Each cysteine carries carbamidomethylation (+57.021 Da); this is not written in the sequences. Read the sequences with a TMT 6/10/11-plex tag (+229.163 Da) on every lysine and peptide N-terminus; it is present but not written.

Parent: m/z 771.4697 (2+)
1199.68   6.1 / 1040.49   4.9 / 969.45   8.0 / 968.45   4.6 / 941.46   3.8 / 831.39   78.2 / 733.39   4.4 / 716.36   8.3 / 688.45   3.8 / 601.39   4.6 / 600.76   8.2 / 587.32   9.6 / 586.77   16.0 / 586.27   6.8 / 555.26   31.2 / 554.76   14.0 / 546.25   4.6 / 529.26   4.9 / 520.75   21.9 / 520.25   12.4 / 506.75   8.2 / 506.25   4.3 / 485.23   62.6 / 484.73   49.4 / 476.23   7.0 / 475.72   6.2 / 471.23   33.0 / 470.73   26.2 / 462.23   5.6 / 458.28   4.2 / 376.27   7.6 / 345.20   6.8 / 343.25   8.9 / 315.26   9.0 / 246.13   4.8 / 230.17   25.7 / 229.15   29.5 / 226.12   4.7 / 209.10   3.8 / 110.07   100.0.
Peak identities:
376.27	y1
1199.68	y9
343.25	b1
315.26	a1
230.17	tag ion
Potential peptides:
#1 IPDLAAQEVK [55%]
Measured neutral mass: 1540.925 Da

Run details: Biological source: Drosophila melanogaster. Sample details: material: embryos; time: 18-24 h after egg laying; extract: anti-HA immunoprecipitation; mixed conditions: BRWD3-HA IP and Oregon-R control IP, 3 replicates each. Cleavage enzyme: trypsin. The instrument was Orbitrap Fusion, and the fragmentation method was HCD.